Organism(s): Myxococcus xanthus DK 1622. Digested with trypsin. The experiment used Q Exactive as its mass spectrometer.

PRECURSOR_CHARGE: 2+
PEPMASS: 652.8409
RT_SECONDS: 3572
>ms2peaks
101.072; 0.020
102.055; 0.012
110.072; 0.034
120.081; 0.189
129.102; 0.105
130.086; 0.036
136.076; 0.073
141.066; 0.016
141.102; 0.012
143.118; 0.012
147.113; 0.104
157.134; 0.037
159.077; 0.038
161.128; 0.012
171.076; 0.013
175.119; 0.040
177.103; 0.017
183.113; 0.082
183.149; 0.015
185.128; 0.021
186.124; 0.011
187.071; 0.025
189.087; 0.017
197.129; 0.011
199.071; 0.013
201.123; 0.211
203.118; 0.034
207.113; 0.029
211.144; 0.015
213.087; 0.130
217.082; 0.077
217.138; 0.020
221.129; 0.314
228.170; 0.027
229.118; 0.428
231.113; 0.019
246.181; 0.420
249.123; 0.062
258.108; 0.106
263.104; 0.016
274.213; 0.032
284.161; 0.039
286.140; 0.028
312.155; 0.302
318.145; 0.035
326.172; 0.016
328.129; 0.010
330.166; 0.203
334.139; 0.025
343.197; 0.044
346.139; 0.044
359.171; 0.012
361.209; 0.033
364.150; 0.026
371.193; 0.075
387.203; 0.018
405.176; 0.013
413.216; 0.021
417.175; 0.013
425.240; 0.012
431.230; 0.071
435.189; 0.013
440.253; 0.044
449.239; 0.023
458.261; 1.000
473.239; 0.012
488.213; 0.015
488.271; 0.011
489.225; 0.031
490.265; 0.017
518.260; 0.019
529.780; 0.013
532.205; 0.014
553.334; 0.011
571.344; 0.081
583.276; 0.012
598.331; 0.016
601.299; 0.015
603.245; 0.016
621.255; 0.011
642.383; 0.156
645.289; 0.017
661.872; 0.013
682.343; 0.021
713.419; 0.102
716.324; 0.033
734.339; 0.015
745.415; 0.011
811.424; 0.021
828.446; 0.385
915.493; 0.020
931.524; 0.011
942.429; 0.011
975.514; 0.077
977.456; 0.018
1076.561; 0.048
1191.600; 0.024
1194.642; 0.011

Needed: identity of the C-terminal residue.
Lysine, i.e. K.

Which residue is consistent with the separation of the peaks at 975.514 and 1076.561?
The spacing of 101.047 matches threonine (T), whose residue mass is 101.048.

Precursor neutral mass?
It is 1303.667 Da, since (m/z − 1.00728) × 2 gives that value.

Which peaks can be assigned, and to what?
147.113 (y1); 246.181 (y2); 361.209 (y3); 458.261 (y4); 571.344 (y5); 642.383 (y6); 713.419 (y7); 828.446 (y8); 975.514 (y9); 1076.561 (y10); 1191.600 (y11); 229.118 (b2); 330.166 (b3); 734.339 (b7); 129.102 (y1-H2O); 130.086 (y1-NH3); 228.170 (y2-H2O); 343.197 (y3-H2O); 440.253 (y4-H2O); 553.334 (y5-H2O); 811.424 (y8-NH3); 529.780 (y10-H2O(2+)); 312.155 (b3-H2O); 645.289 (b6-H2O); 716.324 (b7-H2O); 201.123 (a2); 157.134 (int(AI-CO)); 159.077 (int(N[Deamidated]A-CO)); 183.149 (int(IP-CO)); 185.128 (int(AI)); 187.071 (int(N[Deamidated]A)); 189.087 (int(DT-CO)); 199.071 (int(DT-H2O)); 211.144 (int(IP)); 213.087 (int(PD)); 217.082 (int(DT)); 221.129 (int(TF-CO)); 231.113 (int(TF-H2O)); 249.123 (int(TF)); 258.108 (int(N[Deamidated]AA)); 263.104 (int(FN[Deamidated])); 326.172 (int(IPD)); 334.139 (int(FN[Deamidated]A)); 346.139 (int(DTF-H2O)); 364.150 (int(DTF)); 371.193 (int(N[Deamidated]AAI)); 405.176 (int(FN[Deamidated]AA)); 425.240 (int(IPDV)); 435.189 (int(TFN[Deamidated]A)); 120.081 (immonium F)

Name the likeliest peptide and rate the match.
LDTFN[Deamidated]AAIPDVK
Confidence: 99%
Alternatives: -